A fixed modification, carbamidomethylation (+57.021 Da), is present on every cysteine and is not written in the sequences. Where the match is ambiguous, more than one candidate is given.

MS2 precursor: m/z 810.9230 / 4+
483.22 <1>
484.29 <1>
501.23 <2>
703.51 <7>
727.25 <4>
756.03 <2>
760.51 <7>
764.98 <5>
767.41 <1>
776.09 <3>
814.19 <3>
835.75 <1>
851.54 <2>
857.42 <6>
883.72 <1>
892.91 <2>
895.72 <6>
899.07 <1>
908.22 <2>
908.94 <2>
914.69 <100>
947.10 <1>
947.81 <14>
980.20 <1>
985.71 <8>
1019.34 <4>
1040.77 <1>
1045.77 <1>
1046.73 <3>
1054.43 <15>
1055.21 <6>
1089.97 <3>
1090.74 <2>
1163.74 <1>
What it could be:
- DATNVGDEGGFAPNILENKEALELLKNAIGK	0.90
Precursor mass error: -1.4 ppm | Share of listed intensity explained: 14% | Cleavages seen: 5 of 30 | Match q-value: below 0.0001 | Measured neutral mass: 3239.663 Da | Residues whose order the peaks leave open: D1-V5, G6-G10, P13-L22, E23-K31
Labelled peaks: b5 501.23, y21 3+ 776.09, y9 985.71, y19 2+ 1054.43, y20 2+ 1089.97

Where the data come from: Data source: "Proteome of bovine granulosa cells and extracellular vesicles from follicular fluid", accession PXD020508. The biological source of the sample is Bos taurus. The sample: material: granulosa cells; setting: small antral follicles 3-6 mm; extract: SDS-PAGE 10 bands, in-gel trypsin digest. Peptides were generated by digestion with trypsin. Spectra from LTQ Orbitrap Velos. The fragment scans are low resolution (about ±0.5 m/z).